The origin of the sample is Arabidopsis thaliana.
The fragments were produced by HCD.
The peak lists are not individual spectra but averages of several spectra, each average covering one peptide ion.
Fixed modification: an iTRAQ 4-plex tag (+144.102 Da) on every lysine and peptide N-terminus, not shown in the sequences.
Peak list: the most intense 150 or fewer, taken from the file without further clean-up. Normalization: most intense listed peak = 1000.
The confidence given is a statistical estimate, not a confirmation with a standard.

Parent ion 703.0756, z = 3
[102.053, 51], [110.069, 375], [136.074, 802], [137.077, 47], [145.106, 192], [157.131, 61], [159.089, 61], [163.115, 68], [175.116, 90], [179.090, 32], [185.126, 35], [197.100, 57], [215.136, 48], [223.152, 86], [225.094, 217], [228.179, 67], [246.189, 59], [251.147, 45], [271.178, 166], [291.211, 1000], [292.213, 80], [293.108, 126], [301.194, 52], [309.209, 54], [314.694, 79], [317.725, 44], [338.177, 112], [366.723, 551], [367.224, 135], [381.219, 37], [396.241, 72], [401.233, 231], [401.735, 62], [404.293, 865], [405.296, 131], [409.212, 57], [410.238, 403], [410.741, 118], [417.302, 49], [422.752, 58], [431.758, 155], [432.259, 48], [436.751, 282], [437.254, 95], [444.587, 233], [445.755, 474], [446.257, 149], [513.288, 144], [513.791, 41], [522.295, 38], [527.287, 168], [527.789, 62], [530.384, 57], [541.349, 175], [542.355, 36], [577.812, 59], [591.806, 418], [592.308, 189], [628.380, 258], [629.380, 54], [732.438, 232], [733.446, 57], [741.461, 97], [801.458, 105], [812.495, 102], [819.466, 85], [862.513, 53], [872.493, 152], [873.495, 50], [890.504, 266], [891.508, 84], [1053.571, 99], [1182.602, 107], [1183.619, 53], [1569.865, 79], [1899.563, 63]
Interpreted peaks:
- y1 +K, 291.211
- y2 +I, 404.293
- y3 +H, 541.349
- y3 2+, 271.178
- y4 +S, 628.380
- y4 2+, 314.694
- y5 +L, 741.461
- y6 +A, 812.495
- b1 +K, 417.302
- b2 +L, 530.384
- b3 2+ +S, 309.209
- b4 +D, 732.438
- b4 2+, 366.723
- b5 +S, 819.466
- b5 2+, 410.238
- b6 +A, 890.504
- b6 2+, 445.755
- b7 +Y, 1053.571
- b7 2+, 527.287
- b8 +E, 1182.602
- b8 2+, 591.806
- b5-H2O, 801.458
- b5-H2O 2+, 401.233
- b6-H2O, 872.493
- b6-H2O 2+, 436.751
- a6, 862.513
- int. IA-CO, 157.131
- int. IA, 185.126
- int. SH-CO, 197.100
- int. HI-CO, 223.152
- int. SH, 225.094
- int. HI, 251.147
- int. YE, 293.108
- int. LSH, 338.177
- int. ALSH, 409.212
- E immonium, 102.053
- H immonium, 110.069
- Y immonium, 136.074
- tag ion, 145.106
- Y immonium M+1, 137.077
- y1 M+1, 292.213
- b4 2+ M+1, 367.224
- b5-H2O 2+ M+1, 401.735
- y2 M+1, 405.296
- b5 2+ M+1, 410.741
- b6-H2O 2+ M+1, 437.254
- b6 2+ M+1, 446.257
- b7 2+ M+1, 527.789
- y3 M+1, 542.355
- b8 2+ M+1, 592.308
- y4 M+1, 629.380
- b4 M+1, 733.446
- b6-H2O M+1, 873.495
- b6 M+1, 891.508
- b8 M+1, 1183.619
Peptide call: KLSDSAYEIALSHIK
Probability correct: 99%
Lower-ranked matches: nothing close
Chemical formula: C87[13C]9H159N22[15N]3O27 | Bonds covered: 14 of 14 | Taxon: Arabidopsis thaliana